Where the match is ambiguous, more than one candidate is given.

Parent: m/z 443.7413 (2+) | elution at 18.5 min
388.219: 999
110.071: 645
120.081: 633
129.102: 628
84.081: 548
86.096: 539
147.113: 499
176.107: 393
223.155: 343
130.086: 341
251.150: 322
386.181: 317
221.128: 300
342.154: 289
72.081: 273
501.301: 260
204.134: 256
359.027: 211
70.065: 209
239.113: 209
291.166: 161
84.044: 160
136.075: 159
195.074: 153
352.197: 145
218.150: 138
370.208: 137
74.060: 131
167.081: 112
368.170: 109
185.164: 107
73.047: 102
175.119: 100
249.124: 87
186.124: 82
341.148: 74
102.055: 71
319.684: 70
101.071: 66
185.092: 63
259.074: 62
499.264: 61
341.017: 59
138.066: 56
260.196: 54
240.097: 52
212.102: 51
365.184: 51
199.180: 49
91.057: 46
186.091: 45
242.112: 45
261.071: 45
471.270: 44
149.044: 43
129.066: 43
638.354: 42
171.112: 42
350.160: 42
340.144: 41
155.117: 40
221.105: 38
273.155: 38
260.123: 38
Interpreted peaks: 70.065 [immonium P], 74.060 [immonium T], 84.081 [immonium K-NH3], 86.096 [immonium L/I], 110.071 [immonium H], 120.081 [immonium F], 129.102 [y1-H2O], 130.086 [y1-NH3], 147.113 [y1], 167.081 [int. PS-H2O], 185.092 [int. PS], 186.124 [y2-H2O], 204.134 [y2], 221.128 [a2], 223.155 [int. HI-CO], 239.113 [int. TH], 242.112 [int. PSG], 249.124 [b2], 251.150 [int. HI], 273.155 [y3-H2O], 291.166 [y3], 319.684 [y6^2], 352.197 [int. THI], 368.170 [b3-H2O], 370.208 [y7^2], 386.181 [b3], 388.219 [y4], 471.270 [a4], 499.264 [b4], 501.301 [y5], 638.354 [y6]
Likeliest peptide: FTHIPSGK, 99%
Modifications: none; Elemental formula: C41H63N11O11; Calculated mass: 885.4709 Da; Intensity explained: 72%; Cleavages seen: 7 of 7; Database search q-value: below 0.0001; Protein match: N-acetylgalactosaminyltransferase 7 (GALNT7, Q86SF2); Position in protein: 617-624; Measured neutral mass: 885.468 Da; Order not fixed by the main ion series: none

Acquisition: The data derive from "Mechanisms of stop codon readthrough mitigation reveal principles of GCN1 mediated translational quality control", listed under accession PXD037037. Species listed for the study: Caenorhabditis elegans and Homo sapiens. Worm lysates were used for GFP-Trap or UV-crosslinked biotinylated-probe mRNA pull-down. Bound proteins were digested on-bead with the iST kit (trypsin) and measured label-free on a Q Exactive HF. Peptides were produced with trypsin as the protease. Acquired on Q Exactive HF with HCD.